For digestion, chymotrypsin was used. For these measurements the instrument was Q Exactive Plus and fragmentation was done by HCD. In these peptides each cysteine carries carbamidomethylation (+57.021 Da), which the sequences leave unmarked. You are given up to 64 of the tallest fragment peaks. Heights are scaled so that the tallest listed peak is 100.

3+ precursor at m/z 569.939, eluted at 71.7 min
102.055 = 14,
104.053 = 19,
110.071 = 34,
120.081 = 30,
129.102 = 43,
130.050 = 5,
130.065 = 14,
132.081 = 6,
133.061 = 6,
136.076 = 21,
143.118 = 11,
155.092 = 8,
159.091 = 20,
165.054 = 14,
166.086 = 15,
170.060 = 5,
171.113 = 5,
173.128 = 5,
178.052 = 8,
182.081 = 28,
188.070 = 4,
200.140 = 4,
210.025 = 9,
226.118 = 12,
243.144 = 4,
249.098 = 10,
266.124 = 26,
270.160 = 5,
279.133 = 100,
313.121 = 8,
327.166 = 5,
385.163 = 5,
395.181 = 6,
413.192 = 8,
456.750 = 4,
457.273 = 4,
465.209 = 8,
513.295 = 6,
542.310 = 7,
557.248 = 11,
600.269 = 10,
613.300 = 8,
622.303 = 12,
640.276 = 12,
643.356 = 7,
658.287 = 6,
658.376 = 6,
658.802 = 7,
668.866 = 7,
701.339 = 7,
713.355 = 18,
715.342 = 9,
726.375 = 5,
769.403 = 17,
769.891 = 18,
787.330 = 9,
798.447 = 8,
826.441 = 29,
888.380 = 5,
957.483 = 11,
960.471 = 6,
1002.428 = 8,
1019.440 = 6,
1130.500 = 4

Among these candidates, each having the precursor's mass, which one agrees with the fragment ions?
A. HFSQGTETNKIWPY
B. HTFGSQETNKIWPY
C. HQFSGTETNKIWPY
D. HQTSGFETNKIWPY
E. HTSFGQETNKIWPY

C, i.e. HQFSGTETNKIWPY. Counting the matched b and y ions gives 11 for A, 10 for B, 13 for C, 11 for D and 10 for E.

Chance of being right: 99%
Ions assigned: y2 (279.133), imm H (110.071), imm F (120.081), y1 (182.081), b2 (266.124), imm Y (136.076), imm W (159.091), imm E (102.055), b6-18 (640.276), b11^2+ (622.303), b5 (557.248), b2-17 (249.098), b7 (787.330), b12^2+ (715.342), b3 (413.192), b9 (1002.428), y3 (465.209), b11-18^2+ (613.300), int NKIW (542.310), b3-18 (395.181), b6 (658.287), b7-18^2+ (385.163), b8 (888.380), int NK (243.144), int TNKI (457.273), b10 (1130.500)